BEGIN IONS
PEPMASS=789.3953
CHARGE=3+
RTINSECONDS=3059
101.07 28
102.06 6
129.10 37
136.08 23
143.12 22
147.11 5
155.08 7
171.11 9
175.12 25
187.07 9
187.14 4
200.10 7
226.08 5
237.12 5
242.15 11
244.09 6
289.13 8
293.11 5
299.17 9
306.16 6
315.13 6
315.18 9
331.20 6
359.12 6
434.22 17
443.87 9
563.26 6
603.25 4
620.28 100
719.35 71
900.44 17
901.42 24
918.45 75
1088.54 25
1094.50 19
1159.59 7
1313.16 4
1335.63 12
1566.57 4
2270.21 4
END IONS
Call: IKTTYENEDIAGIQAVGEQMR
Reliability: very high
Chemical formula: C100H164N28O36S
Theoretical neutral mass: 2365.1584 Da
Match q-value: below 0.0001
Precursor neutral mass: 2365.164 Da
Residues whose order the peaks leave open: I1-D9, Q14-A15
Explained peaks: [(101.07, "immonium Q"), (102.06, "immonium E"), (136.08, "immonium Y"), (143.12, "int GI-CO"), (171.11, "int GI"), (175.12, "y1"), (187.07, "int GE"), (200.10, "int QA"), (226.08, "int EN-H2O"), (242.15, "int IQ"), (244.09, "int EN"), (289.13, "y2-NH3"), (293.11, "int YE"), (299.17, "int GIQ"), (306.16, "y2"), (315.13, "int GEQ"), (331.20, "int KTT"), (359.12, "int NED"), (434.22, "y3"), (563.26, "y4"), (603.25, "y5-NH3"), (620.28, "y5"), (719.35, "y6"), (900.44, "y8-H2O"), (901.42, "y8-NH3"), (918.45, "y8"), (1088.54, "y10"), (1094.50, "b9"), (1159.59, "y11"), (1335.63, "b12")]

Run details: Sample conditions: material: cell pellet. Enzyme: trypsin. Acquisition was done on Q Exactive.